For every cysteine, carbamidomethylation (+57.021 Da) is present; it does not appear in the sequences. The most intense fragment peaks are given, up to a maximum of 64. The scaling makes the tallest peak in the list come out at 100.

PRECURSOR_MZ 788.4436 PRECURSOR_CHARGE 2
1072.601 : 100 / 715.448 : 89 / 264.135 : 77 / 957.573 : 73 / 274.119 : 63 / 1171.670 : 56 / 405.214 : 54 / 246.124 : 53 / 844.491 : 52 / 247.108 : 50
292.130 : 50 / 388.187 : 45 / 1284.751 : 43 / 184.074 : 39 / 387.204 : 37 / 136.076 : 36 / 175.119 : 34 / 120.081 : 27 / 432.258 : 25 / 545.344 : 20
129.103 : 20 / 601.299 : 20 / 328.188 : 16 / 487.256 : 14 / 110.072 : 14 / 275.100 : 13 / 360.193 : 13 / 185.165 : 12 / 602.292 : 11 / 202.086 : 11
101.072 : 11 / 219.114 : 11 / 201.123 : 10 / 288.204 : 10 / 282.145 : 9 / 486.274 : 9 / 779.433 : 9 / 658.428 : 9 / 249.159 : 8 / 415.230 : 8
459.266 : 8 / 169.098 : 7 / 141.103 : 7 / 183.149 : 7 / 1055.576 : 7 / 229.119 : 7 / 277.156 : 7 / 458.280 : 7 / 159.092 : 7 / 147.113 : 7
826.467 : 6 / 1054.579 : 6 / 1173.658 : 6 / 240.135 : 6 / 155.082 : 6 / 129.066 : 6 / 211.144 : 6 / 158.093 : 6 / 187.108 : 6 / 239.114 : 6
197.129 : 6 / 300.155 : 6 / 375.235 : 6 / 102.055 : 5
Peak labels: y1 +R = 175.119; y2 +L = 288.204; y3 +S = 375.235; y4 +G = 432.258; y5 +L = 545.344; y6 +L = 658.428; y7 +G = 715.448; y8 +E = 844.491; y9 +L = 957.573; y10 +D = 1072.601; y11 +V = 1171.670; y12 +L = 1284.751; b2 +QY = 292.130; b3 +L = 405.214; y1-NH3 = 158.093; y4-NH3 = 415.230; y10-NH3 = 1055.576; b2-H2O = 274.119; b2-NH3 = 275.100; b3-H2O = 387.204; b3-NH3 = 388.187; b4-H2O = 486.274; b4-NH3 = 487.256; b5-H2O = 601.299; a1 = 101.072; a2 = 264.135; parent-H2O²⁺ = 779.433; SL internal = 201.123; DL internal = 229.119; YL-CO internal = 249.159; YL internal = 277.156; LEG-H2O internal = 282.145; LEG internal = 300.155; LVD internal = 328.188; Imm-E = 102.055; Imm-Y = 136.076
Hits: {"QYLVDLEGLLGSLR": 0.99}
PTMs: none
Mass error: +3.7 ppm
Intensity explained: 74%
Protein's organism: Neurospora crassa
Order taken from the database: Q1-Y2

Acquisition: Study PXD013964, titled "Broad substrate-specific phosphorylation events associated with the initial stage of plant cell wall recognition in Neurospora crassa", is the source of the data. Sample source (organism): Neurospora crassa. Sample conditions: strain: FGSC 2489; genotype: wild type; medium: Vogel's salts, pre-grown on 2% sucrose; treatment: D-galacturonic acid + L-rhamnose; dose: 1 mM each; time: 2 minute. The digest was prepared with trypsin. Acquisition instrument: Q Exactive.